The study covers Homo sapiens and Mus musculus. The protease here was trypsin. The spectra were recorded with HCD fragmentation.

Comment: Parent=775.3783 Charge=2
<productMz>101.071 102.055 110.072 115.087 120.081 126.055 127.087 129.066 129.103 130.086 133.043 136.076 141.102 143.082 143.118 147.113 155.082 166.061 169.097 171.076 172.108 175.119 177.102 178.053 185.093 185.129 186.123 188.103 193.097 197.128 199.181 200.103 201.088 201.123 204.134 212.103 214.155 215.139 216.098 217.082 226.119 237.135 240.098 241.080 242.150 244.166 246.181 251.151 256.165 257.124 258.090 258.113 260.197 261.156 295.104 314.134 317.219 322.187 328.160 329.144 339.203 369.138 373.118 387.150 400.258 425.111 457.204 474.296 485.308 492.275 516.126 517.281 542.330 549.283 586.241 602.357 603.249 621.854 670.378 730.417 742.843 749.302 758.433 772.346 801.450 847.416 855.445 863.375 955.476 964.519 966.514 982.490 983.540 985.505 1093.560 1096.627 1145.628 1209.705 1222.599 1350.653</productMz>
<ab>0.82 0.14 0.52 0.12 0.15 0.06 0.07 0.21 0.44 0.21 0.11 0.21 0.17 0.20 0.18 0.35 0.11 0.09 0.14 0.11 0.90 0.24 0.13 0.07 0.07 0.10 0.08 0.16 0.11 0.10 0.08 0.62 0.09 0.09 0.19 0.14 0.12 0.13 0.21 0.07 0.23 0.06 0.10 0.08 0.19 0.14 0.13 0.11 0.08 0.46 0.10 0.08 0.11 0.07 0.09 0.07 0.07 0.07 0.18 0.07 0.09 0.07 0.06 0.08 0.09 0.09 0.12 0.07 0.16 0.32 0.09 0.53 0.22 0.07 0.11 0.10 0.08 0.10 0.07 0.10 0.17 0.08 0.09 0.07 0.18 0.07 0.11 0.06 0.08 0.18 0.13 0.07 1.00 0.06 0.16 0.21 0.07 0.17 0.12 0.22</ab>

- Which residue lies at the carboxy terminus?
  K = lysine.

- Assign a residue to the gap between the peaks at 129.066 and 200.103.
  The spacing comes out at 71.037. That corresponds to alanine (A), residue mass 71.037.

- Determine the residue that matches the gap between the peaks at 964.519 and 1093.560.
  Difference 129.041, in line with glutamate (E) (residue mass 129.043).

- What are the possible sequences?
  (+57.02)-AAGAEEYAQQEVVK
Confidence in the match: very likely, 90%
Could also be: nothing close

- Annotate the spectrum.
  101.071  a1
102.055  imm E
129.066  b1
129.103  y1-H2O
130.086  y1-NH3
136.076  imm Y
147.113  y1
172.108  a2
200.103  b2
246.181  y2
257.124  b3
328.160  b4
329.144  internal AGAE
387.150  internal GAEE
457.204  b5
474.296  y4
586.241  b6
602.357  y5
730.417  y6
749.302  b7
801.450  y7
964.519  y8
1093.560  y9
1222.599  y10
1350.653  y12

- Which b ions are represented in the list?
  b1, b2, b3, b4, b5, b6 and b7.